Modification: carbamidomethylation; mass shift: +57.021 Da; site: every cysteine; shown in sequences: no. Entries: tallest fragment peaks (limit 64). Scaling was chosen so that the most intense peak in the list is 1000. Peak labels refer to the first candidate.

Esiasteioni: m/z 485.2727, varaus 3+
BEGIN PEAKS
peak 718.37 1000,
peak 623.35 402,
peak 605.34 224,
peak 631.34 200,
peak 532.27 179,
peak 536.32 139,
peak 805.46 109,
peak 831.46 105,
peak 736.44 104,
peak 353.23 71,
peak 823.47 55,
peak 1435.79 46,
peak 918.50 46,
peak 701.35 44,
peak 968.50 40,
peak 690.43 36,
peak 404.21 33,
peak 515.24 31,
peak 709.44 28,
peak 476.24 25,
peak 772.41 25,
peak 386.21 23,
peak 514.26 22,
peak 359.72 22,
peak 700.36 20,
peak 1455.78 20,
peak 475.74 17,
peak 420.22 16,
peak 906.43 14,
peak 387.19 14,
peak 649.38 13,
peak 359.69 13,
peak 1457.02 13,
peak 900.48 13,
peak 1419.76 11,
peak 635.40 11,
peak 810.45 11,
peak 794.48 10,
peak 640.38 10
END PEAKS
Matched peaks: 404.21 (y3), 532.27 (y4), 631.34 (y5), 718.37 (y6), 359.69 (y6++), 831.46 (y7), 918.50 (y8), 536.32 (b4), 623.35 (b5), 736.44 (b6), 823.47 (b7), 386.21 (y3-H2O), 387.19 (y3-NH3), 514.26 (y4-H2O), 515.24 (y4-NH3), 700.36 (y6-H2O), 701.35 (y6-NH3), 900.48 (y8-H2O), 605.34 (b5-H2O), 359.72 (b6-H2O++), 805.46 (b7-H2O)
Proposed peptide: HVVK(+72.02)SISVQQEK
Estimated confidence: fairly high
Alternative assignments: none close
Mods: lactylation on K4
Formula: C63H108N18O21
Precursor error: +1.8 ppm
Bonds covered: 6 of 11
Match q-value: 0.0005
Protein match: ATP synthase peripheral stalk subunit b, mitochondrial (Atp5pb, Q9CQQ7)
Protein positions: 222-233
Species: Mus musculus
Order taken from the database: H1-K4, Q10-K12

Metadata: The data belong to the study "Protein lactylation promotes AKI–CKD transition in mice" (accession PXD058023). Derived from Mus musculus. Experimental condition: material: kidney. The sample was digested using trypsin. Instrument = timsTOF Pro. Note that fragments of known charge are reported as if singly charged.